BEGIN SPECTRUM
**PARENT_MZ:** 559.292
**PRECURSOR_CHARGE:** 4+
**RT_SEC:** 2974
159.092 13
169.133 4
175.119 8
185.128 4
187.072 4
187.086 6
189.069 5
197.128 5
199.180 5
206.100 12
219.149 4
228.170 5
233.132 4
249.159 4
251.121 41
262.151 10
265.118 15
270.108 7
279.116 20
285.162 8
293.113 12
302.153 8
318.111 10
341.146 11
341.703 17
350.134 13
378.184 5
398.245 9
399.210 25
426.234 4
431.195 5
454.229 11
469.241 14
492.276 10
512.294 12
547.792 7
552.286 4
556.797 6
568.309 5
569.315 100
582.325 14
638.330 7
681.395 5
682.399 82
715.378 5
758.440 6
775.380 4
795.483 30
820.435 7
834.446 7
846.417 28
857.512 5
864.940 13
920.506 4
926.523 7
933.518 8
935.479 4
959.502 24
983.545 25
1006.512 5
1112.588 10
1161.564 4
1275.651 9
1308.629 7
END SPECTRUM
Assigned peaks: [(175.119, "y1"), (262.151, "y2"), (399.210, "y3"), (512.294, "y4"), (569.315, "y5"), (285.162, "y5++"), (682.399, "y6"), (341.703, "y6++"), (795.483, "y7"), (398.245, "y7++"), (926.523, "y8"), (983.545, "y9"), (492.276, "y9++"), (1112.588, "y10"), (556.797, "y10++"), (1275.651, "y11"), (638.330, "y11++"), (864.940, "y16++"), (279.116, "b2"), (378.184, "b3"), (775.380, "b7"), (846.417, "b8"), (959.502, "b9"), (1308.629, "b12"), (552.286, "y5-NH3"), (547.792, "y10-H2O++"), (251.121, "a2"), (185.128, "internal AL"), (187.072, "internal DA"), (189.069, "internal GM"), (228.170, "internal VK"), (265.118, "internal YE-CO"), (270.108, "internal PGD"), (293.113, "internal YE"), (302.153, "internal GMI"), (318.111, "internal EGM"), (341.146, "internal PGDA"), (350.134, "internal YEG"), (431.195, "internal EGMI"), (454.229, "internal PGDAL")]
Proposed sequence: MFVKPGDALYEGMIIGIHSR, probability 0.99
Modified residues: none | Formula: C101H160N26O27S2 | Taxon: Cupriavidus necator | Neutral mass: 2233.139 Da

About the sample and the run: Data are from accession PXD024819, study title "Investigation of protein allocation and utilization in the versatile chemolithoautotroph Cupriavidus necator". Sample: Cupriavidus necator H16. Sample details: strain: H16 (DSM 428); genome: GCA_000009285.2; material: whole cells; setting: chemostat steady state; medium: minimal medium, ammonium limitation (fructose carbon source); dilution rate: 0.20 per hour. Digestion protease: trypsin. Instrument and fragmentation method: Q Exactive HF, HCD.